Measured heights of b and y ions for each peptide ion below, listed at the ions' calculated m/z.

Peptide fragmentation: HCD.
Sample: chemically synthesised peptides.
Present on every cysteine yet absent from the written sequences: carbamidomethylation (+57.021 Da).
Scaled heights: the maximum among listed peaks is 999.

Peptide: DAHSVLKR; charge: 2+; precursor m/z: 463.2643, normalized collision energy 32
(175.119 368) y_1,(303.214 58) y_2,
(324.130 327) b_3,(370.232 724) y_6++,
(405.751 214) y_7++,(411.162 52) b_4,
(416.298 155) y_3,(510.231 52) b_5,
(515.366 218) y_4,(602.398 999) y_5,
(739.457 115) y_6

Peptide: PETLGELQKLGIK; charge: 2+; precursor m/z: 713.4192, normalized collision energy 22
(147.113 319) y_1,(227.103 424) b_2,
(260.197 73) y_2,(317.218 338) y_3,
(328.150 422) b_3,(430.302 155) y_4,
(441.234 321) b_4,(498.256 64) b_5,
(555.314 64) b_10++,(558.397 130) y_5,
(583.824 82) b_11++,(600.372 999) y_11++,
(627.298 234) b_6,(640.366 161) b_12++,
(664.893 353) y_12++,(686.456 233) y_6,
(740.383 185) b_7,(799.540 324) y_7,
(868.441 162) b_8,(928.583 200) y_8,
(985.604 796) y_9,(996.536 133) b_9,
(1098.688 262) y_10,(1109.620 250) b_10,
(1199.736 374) y_11,(1279.726 239) b_12

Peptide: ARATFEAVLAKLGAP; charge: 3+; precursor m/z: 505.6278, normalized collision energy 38
(116.071 573) y_1,(187.108 64) y_2,
(228.146 24) b_2,(299.183 23) b_3,
(335.218 25) y_7++,(338.674 55) b_6++,
(357.213 45) y_4,(374.193 52) b_7++,
(400.230 111) b_4,(485.308 117) y_5,
(547.299 254) b_5,(556.345 331) y_6,
(664.888 20) b_13++,(669.429 168) y_7,
(676.341 947) b_6,(747.378 999) b_7,
(846.447 368) b_8,(959.531 59) b_9,
(1030.568 76) b_10

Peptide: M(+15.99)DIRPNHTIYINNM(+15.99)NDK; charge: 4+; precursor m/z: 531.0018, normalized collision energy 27
(147.113 74) y_1,(262.113 13) y_4++,
(262.140 51) y_2,(263.070 24) b_2,
(319.134 60) y_5++,(327.824 29) b_8+++,
(365.519 25) b_9+++,(376.183 118) y_3,
(419.873 32) b_10+++,(432.698 26) y_7++,
(440.708 92) b_7++,(491.232 490) b_8++,
(495.582 22) b_12+++,(514.229 41) y_8++,
(523.218 158) y_4,(547.774 677) b_9++,
(620.312 70) y_15+++,(621.295 36) y_10++,
(629.306 999) b_10++,(629.308 999) b_5,
(637.261 250) y_5,(685.848 173) b_11++,
(742.869 128) b_12++,(751.304 339) y_6,
(799.891 58) b_13++,(864.388 41) y_7,
(880.409 17) b_7,(1027.451 32) y_8,
(1094.541 18) b_9

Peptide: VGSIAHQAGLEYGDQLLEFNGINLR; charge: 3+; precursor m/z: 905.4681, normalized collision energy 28
(157.097 15) b_2,(175.119 131) y_1,
(244.129 18) b_3,(288.203 84) y_2,
(357.213 12) b_4,(402.246 301) y_3,
(411.217 11) b_9++,(417.235 12) y_7++,
(428.250 19) b_5,(467.759 27) b_10++,
(515.330 76) y_4,(532.280 121) b_11++,
(538.298 35) y_9++,(565.309 48) b_6,
(572.352 339) y_5,(613.812 59) b_12++,
(642.323 64) b_13++,(686.394 450) y_6,
(693.368 93) b_7,(699.836 226) b_14++,
(763.865 535) b_15++,(820.407 471) b_16++,
(821.426 229) b_9,(826.426 34) y_14++,
(833.463 818) y_7,(876.949 48) b_17++,
(934.510 234) b_10,(941.471 59) b_18++,
(962.505 999) y_8,(1063.553 418) b_11,
(1075.589 845) y_9,(1100.537 43) b_21++,
(1188.674 202) y_10,(1226.616 139) b_12,
(1283.638 59) b_13,(1316.732 42) y_11,
(1398.665 126) b_14,(1431.759 28) y_12,
(1488.781 41) y_13,(1526.723 78) b_15,
(1639.807 44) b_16

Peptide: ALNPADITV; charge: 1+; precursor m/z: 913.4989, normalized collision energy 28
(185.128 127) b_2,(219.134 43) y_2,
(299.171 485) b_3,(396.224 136) b_4,
(467.261 134) b_5,(582.288 754) b_6,
(615.335 999) y_6,(695.372 690) b_7,
(729.378 111) y_7,(796.420 205) b_8

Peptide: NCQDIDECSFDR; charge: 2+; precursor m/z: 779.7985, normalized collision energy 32
(175.119 358) y_1,(275.081 590) b_2,
(290.146 106) y_2,(403.139 138) b_3,
(407.163 6) y_6++,(437.214 109) y_3,
(464.677 6) y_7++,(518.166 248) b_4,
(521.219 7) y_8++,(524.246 232) y_4,
(631.250 18) b_5,(684.277 387) y_5,
(722.777 20) y_11++,(813.320 500) y_6,
(928.346 999) y_7,(1041.431 470) y_8,
(1156.458 716) y_9,(1284.516 382) y_10,
(1444.547 8) y_11